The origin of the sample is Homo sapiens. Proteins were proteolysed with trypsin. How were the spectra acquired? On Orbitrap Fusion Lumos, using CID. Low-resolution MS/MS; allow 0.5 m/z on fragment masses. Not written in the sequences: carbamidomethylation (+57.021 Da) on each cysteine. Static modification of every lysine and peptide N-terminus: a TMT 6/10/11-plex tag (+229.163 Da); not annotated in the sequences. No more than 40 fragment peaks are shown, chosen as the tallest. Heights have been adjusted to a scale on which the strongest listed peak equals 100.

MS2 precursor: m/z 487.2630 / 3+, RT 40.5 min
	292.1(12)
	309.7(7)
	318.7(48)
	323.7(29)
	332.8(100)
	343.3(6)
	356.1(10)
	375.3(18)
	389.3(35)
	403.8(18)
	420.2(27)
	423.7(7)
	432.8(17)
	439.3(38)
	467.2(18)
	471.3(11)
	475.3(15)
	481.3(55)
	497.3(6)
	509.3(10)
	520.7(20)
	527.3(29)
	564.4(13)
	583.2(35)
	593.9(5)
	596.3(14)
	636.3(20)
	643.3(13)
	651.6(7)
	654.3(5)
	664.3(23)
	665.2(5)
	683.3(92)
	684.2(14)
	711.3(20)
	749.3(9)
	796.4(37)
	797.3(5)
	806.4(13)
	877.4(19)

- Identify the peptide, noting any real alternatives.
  {"LPSHLSEYER": "high"}

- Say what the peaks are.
  332.8 b4(2+) | 683.3 y5 | 481.3 prec-18(3+) | 796.4 y6 | 389.3 b5(2+) | 527.3 b3 | 664.3 b4 | 467.2 y3 | 432.8 b6(2+) | 596.3 y4 | 684.2 y5 iso1 | 643.3 b9(2+) | 509.3 b3-18 | 423.7 b6-18(2+) | 343.3 b1 | 497.3 b7(2+) | 797.3 y6 iso1 | 665.2 b4 iso1